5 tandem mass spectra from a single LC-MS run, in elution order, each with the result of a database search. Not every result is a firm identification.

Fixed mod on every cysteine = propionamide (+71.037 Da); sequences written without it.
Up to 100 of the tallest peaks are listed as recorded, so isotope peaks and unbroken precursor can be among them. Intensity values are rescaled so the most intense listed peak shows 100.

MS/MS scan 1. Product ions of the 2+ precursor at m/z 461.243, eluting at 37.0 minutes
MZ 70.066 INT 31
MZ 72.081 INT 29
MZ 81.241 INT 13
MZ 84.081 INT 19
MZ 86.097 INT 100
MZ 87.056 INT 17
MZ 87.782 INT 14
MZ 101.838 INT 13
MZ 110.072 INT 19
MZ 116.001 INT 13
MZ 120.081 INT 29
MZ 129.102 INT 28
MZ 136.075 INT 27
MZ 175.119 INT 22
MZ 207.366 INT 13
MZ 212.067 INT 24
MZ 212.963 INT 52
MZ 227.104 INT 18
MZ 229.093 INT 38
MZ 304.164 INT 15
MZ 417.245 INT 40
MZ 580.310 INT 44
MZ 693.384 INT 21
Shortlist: {"NNLYLER": "very strong"}
Matched intensity: 51%
Stretches of unproven order: none
Ion assignments: immonium L/I = 86.097, a1+ = 87.056, immonium Y = 136.075, y1+ = 175.119, b2-NH3+ = 212.067, b2+ = 229.093, y2+ = 304.164, y3+ = 417.245, y4+ = 580.310

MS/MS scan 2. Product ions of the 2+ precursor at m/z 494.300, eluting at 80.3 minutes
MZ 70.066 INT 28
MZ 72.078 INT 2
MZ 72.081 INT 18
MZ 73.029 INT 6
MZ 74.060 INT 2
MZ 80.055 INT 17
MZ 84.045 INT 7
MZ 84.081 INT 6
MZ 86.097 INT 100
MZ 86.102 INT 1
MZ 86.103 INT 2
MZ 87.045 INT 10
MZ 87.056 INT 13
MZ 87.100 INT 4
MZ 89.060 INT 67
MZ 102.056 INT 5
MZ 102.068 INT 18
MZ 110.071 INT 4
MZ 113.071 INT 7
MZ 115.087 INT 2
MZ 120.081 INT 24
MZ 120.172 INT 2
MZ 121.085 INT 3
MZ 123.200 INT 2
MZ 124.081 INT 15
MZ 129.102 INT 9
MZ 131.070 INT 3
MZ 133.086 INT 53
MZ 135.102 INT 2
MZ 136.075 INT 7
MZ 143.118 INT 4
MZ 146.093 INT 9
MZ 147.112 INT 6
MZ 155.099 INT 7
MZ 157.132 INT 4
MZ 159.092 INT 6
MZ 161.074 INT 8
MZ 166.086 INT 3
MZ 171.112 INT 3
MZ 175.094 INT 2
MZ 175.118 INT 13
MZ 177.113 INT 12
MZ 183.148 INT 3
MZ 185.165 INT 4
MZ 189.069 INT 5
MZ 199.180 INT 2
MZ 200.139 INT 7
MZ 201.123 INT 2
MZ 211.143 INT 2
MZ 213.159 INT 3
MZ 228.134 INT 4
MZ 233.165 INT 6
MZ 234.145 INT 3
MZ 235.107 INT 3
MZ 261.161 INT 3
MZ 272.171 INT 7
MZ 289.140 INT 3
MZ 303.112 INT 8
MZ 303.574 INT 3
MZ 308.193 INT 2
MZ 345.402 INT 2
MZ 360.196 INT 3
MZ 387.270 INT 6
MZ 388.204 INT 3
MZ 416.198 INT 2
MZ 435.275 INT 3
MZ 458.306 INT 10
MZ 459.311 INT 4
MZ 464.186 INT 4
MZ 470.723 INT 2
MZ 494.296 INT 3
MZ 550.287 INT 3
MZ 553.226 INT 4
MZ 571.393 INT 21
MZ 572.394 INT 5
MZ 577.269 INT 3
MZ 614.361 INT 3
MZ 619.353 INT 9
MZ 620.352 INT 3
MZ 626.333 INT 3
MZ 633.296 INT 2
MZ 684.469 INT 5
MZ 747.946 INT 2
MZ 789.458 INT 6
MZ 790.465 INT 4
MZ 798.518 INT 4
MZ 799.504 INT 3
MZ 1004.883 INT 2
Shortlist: {"GMNIIALVR isolated at M+1": "moderate"}
Ion assignments: immonium V = 72.081, immonium L/I = 86.097, immonium N = 87.056, a2+ = 161.074, y1+ = 175.118, b2+ = 189.069, b3+ = 303.112, y3+ = 387.270, b4+ = 416.198, y4+ = 458.306, y4+ isotope = 459.311, y5+ = 571.393, y5+ isotope = 572.394, y6+ = 684.469, y7+ = 798.518

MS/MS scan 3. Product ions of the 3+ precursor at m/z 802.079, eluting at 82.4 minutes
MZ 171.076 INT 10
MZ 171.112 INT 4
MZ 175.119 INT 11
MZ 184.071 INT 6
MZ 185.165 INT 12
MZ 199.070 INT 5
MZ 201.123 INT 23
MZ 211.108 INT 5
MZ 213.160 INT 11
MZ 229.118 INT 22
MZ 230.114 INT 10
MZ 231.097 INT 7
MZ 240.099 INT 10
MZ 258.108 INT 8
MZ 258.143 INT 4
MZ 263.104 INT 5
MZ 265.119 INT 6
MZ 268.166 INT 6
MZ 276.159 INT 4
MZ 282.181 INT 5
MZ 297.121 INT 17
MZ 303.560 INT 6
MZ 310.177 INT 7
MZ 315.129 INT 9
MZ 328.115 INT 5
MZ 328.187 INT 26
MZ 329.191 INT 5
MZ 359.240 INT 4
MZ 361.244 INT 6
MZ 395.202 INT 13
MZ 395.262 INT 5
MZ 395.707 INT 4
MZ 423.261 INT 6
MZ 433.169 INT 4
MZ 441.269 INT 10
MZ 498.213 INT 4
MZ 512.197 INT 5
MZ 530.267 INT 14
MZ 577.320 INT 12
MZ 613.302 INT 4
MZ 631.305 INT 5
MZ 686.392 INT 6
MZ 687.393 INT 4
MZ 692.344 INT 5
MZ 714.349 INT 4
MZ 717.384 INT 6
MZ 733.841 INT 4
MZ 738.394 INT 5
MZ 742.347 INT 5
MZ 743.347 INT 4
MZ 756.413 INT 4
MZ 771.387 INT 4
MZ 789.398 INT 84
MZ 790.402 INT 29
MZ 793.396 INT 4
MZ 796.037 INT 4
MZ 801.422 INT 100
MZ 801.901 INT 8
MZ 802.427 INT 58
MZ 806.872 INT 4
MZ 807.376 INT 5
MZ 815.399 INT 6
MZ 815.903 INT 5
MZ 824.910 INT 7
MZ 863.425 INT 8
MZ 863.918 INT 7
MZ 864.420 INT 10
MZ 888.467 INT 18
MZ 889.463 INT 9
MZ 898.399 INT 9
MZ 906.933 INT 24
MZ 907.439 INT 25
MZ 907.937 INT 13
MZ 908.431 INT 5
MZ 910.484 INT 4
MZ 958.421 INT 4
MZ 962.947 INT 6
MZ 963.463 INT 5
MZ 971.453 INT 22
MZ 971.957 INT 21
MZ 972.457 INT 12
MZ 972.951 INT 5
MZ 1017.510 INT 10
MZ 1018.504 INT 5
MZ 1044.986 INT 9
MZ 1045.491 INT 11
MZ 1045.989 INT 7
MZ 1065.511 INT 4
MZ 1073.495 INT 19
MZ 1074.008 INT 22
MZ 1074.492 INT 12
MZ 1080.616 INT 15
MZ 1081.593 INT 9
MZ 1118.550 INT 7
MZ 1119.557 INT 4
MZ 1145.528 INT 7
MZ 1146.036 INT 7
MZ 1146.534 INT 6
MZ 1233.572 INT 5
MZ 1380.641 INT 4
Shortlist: {"EVVIVDTPGLFDTEVPDSETLK isolated at M+1": "very strong"}
Matched intensity: 32%
Stretches of unproven order: E1-V2, V5-T7, P8-G9, S18-E19, T20-K22
Ion assignments: a2+ = 201.123, b2-H2O+ = 211.108, b2+ = 229.118, int(PGL) = 268.166, b3-H2O+ = 310.177, b3+ = 328.187, b3+ isotope = 329.191, y3+ = 361.244, y7++ = 395.202, y7++ isotope = 395.707, b4-H2O+ = 423.261, b4+ = 441.269, y5+ = 577.320, int(PGLFDT) = 631.305, y6+ = 692.344, b7+ = 756.413, y7-H2O+ = 771.387, y7+ = 789.398, y7+ isotope = 790.402, y15-H2O++ = 815.399, y15-H2O++ isotope = 815.903, y8+ = 888.467, y8+ isotope = 889.463, b9+ = 910.484, y9+ = 1017.510, y10+ = 1118.550, y10+ isotope = 1119.557, y11+ = 1233.572, y12+ = 1380.641

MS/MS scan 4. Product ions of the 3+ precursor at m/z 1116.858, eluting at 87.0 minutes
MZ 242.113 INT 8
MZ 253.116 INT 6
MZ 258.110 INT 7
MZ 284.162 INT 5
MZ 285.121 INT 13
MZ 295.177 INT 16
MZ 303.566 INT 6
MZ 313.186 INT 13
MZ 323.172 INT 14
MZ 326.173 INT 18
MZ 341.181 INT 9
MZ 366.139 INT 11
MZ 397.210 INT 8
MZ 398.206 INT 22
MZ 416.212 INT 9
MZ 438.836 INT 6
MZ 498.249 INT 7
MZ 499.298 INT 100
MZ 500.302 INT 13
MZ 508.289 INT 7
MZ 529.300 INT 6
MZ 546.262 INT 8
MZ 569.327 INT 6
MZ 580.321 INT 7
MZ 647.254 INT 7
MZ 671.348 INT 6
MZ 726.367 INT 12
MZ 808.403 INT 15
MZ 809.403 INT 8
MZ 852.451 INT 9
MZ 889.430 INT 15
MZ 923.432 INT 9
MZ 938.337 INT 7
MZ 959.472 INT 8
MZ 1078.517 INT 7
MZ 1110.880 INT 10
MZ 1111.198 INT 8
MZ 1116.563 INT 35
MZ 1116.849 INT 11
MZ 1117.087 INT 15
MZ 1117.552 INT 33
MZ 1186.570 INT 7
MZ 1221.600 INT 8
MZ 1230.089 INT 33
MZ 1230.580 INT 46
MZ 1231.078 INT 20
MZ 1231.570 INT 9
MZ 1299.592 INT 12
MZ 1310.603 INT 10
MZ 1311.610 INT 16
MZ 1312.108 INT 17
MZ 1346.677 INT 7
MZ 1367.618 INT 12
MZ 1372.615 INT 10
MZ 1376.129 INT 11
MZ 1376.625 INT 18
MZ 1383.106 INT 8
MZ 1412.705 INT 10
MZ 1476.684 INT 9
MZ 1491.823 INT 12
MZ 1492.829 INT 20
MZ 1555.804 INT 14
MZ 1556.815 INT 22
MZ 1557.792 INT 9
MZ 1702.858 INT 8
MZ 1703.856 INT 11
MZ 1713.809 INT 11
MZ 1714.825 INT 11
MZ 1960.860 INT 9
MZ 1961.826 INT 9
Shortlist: {"APLDTVEYPEEQYVSDVLNYVDHGDPQVR isolated at M+1": "very strong"}
Matched intensity: 48%
Protein: Huntingtin (HTT, E1B8E7)
Species: Bos taurus
Stretches of unproven order: A1-D4, P9-Q12, Y13-V14, S15-V17, N19-V21, P26-R29
Ion assignments: int(EQ) = 258.110, int(PLD) = 326.173, b4+ = 397.210, b5+ = 498.249, y4+ = 499.298, y4+ isotope = 500.302, y6+ = 671.348, b7+ = 726.367, y7+ = 808.403, y7+ isotope = 809.403, b8+ = 889.430, y8+ = 923.432, y21++ = 1230.089, y21++ isotope = 1230.580, y21++ 2nd isotope = 1231.078, y21++ 3rd isotope = 1231.570, y11+ = 1299.592, y22++ = 1311.610, y22++ isotope = 1312.108, b24++ = 1367.618, b12+ = 1372.615, y23++ = 1376.129, y23++ isotope = 1376.625, y12+ = 1412.705, y15+ = 1713.809, y15+ isotope = 1714.825

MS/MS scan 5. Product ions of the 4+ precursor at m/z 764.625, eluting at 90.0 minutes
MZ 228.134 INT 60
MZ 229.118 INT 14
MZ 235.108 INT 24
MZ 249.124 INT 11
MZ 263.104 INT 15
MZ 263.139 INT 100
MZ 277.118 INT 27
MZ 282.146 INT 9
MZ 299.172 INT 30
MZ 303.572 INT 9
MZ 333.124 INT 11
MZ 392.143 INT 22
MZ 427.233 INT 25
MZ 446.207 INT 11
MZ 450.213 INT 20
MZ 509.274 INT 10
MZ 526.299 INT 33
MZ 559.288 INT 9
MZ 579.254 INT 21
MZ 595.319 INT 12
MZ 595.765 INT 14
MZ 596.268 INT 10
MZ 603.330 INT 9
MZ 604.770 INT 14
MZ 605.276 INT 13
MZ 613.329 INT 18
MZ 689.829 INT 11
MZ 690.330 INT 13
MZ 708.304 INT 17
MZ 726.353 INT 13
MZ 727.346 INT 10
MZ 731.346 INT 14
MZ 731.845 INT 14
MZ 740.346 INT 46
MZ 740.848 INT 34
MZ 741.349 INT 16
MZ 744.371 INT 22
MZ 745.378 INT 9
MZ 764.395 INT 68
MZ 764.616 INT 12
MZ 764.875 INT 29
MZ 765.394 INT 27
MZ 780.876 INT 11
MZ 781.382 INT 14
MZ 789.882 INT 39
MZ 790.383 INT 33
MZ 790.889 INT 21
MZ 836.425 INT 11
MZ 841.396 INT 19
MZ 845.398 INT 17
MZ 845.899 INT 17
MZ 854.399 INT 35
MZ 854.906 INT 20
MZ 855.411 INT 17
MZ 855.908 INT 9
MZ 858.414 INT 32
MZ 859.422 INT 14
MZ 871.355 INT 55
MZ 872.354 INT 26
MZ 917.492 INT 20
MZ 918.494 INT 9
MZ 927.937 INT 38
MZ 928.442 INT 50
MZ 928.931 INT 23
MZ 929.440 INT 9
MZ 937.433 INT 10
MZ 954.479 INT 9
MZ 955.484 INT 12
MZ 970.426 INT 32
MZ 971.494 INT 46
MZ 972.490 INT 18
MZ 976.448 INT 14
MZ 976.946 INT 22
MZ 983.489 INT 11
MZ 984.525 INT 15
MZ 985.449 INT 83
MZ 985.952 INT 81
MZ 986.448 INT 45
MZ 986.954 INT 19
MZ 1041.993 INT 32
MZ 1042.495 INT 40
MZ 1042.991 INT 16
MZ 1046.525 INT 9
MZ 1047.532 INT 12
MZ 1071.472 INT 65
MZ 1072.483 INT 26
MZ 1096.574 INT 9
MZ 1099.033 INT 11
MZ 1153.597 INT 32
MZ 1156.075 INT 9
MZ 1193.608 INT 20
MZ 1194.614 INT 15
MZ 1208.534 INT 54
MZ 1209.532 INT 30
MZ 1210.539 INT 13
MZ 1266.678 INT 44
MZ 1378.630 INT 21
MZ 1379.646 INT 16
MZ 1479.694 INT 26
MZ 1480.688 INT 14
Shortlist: {"NLAQVSMNLLDFEVTGLHTVYEETCR isolated at M+2": "very strong"}
Matched intensity: 82%
Protein: Formimidoyltransferase-cyclodeaminase (FTCD, A0A3Q1MBB6)
Species: Bos taurus
Stretches of unproven order: N1-L2, G16-L17, T24-R26
Ion assignments: b2+ = 228.134, int(LD) = 229.118, int(DF-CO) = 235.108, int(FE-CO) = 249.124, int(DF) = 263.104, int(VY) = 263.139, int(FE) = 277.118, b3-NH3+ = 282.146, b3+ = 299.172, int(SMN) = 333.124, int(DFE) = 392.143, b4+ = 427.233, int(QVSM) = 446.207, y3+ = 450.213, b5-NH3+ = 509.274, b5+ = 526.299, y4+ = 579.254, b6-H2O+ = 595.319, y9-H2O++ = 595.765, y9-H2O++ isotope = 596.268, y9++ = 604.770, y9++ isotope = 605.276, b6+ = 613.329, y11++ = 689.829, y11++ isotope = 690.330, y5+ = 708.304, b7-H2O+ = 726.353, b7-NH3+ = 727.346, y12-H2O++ = 731.346, y12-NH3++ = 731.845, y12++ = 740.346, y12++ isotope = 740.848, y12++ 2nd isotope = 741.349, b7+ = 744.371, b7+ isotope = 745.378, y13-H2O++ = 780.876, y13-H2O++ isotope = 781.382, y13++ = 789.882, y13++ isotope = 790.383, y13++ 2nd isotope = 790.889, b8-NH3+ = 841.396, y14-H2O++ = 845.398, y14-H2O++ isotope = 845.899, y14++ = 854.399, y14++ isotope = 854.906, y14++ 2nd isotope = 855.411, y14++ 3rd isotope = 855.908, b8+ = 858.414, b8+ isotope = 859.422, y6+ = 871.355, y6+ isotope = 872.354, y15++ = 927.937, y15++ isotope = 928.442, b9-NH3+ = 954.479, b9-NH3+ isotope = 955.484, y7+ = 970.426, b9+ = 971.494, b9+ isotope = 972.490, y16-H2O++ = 976.448, y16-NH3++ = 976.946, b18-NH3++ = 983.489, y16++ = 985.449, y16++ isotope = 985.952, y16++ 2nd isotope = 986.448, y16++ 3rd isotope = 986.954, y17++ = 1041.993, y17++ isotope = 1042.495, y17++ 2nd isotope = 1042.991, y8+ = 1071.472, y8+ isotope = 1072.483, y9+ = 1208.534, y9+ isotope = 1209.532, y9+ 2nd isotope = 1210.539, y11+ = 1378.630, y12+ = 1479.694, y12+ isotope = 1480.688

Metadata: Origin (species): Bos taurus. Sample conditions: strain: German Holstein; material: kidney cortex and medulla; medium: total mixed ration, 15% crude protein. Proteins were cut into peptides with trypsin. Measured on Q Exactive HF.